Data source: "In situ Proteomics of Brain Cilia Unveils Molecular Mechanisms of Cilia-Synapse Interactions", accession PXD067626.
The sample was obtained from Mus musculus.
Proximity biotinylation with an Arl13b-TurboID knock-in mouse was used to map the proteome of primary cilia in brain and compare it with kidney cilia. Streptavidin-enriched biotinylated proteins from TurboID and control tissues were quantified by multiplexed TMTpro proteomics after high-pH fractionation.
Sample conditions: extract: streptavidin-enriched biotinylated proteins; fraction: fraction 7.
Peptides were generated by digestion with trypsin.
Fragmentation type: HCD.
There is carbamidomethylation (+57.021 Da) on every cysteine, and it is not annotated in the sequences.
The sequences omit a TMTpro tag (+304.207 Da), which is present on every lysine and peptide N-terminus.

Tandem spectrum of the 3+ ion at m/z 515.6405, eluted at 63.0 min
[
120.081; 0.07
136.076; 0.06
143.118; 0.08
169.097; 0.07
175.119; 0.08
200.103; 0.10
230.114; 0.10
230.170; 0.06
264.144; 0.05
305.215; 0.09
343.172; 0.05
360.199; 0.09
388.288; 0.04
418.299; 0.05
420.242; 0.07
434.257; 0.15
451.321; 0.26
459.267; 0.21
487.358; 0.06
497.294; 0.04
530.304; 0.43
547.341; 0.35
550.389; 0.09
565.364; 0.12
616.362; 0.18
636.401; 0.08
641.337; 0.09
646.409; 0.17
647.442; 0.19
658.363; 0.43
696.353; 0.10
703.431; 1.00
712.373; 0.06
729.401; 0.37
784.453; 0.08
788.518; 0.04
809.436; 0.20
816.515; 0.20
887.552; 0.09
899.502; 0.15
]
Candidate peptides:
  ELVGLAQAVNAR	99%
PTMs: only the fixed ones
Theoretical neutral mass: 1543.9007 Da
Share of listed intensity explained: 67%
Backbone bonds with an ion: 10 of 11
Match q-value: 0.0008
Measured neutral mass: 1543.900 Da
Peptide ends: one end was not made by the enzyme
Stretches of unproven order: N10-A11
Ion assignments:
* 175.119 = y1 +R
* 360.199 = y3 +NA
* 459.267 = y4 +V
* 530.304 = y5 +A
* 658.363 = y6 +Q
* 729.401 = y7 +A
* 899.502 = y9 +GL
* 434.257 = b1 +E
* 547.341 = b2 +L
* 646.409 = b3 +V
* 703.431 = b4 +G
* 816.515 = b5 +L
* 887.552 = b6 +A
* 343.172 = y3-NH3
* 641.337 = y6-NH3
* 712.373 = y7-NH3
* 788.518 = a5
* 200.103 = int(AQ)
* 305.215 = cleaved tag